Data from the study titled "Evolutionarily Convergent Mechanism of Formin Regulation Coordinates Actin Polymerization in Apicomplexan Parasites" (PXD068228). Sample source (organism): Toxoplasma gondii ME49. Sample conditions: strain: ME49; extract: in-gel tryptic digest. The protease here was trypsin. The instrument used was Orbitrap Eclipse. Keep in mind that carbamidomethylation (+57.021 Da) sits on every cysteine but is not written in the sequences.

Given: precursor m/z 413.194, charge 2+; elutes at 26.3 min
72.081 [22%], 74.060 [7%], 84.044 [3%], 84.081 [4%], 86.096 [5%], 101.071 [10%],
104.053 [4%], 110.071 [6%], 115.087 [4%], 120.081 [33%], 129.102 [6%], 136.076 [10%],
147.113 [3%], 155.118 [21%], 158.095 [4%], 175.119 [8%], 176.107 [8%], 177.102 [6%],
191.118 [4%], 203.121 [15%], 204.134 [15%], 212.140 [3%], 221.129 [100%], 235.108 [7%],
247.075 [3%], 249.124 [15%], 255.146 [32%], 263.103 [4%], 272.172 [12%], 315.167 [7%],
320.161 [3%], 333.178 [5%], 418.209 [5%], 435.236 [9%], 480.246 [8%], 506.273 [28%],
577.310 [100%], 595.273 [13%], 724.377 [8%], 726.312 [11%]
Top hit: VMDFEGK
Conf.: 0.99
Close rivals: none close
Formula: C36H56N8O12S; Monoisotopic mass: 824.3738 Da; Matched intensity: 26%; Bond coverage: 6 of 6; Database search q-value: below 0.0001; From protein: Heat shock protein 90, putative (TGME49_244560, A0A125YHZ8); Location: 628-634; Organism: Toxoplasma gondii; Neutral mass: 824.373 Da
Peaks accounted for: imm(V) at 72.081, imm(E-H2O) at 84.044, imm(K-NH3) at 84.081, imm(M) at 104.053, imm(F) at 120.081, y1-H2O+ at 129.102, y1+ at 147.113, a2+ at 203.121, y2+ at 204.134, y3-H2O+ at 315.167, y3+ at 333.178, y4+ at 480.246, y5+ at 595.273, y6+ at 726.312
Likely interfering peptide: TFAAYPR [z=2] - y1+ at 175.119, b2+ at 249.124, y2+ at 272.172, b3+ at 320.161, y3+ at 435.236, y4+ at 506.273, y5+ at 577.310, y6+ at 724.377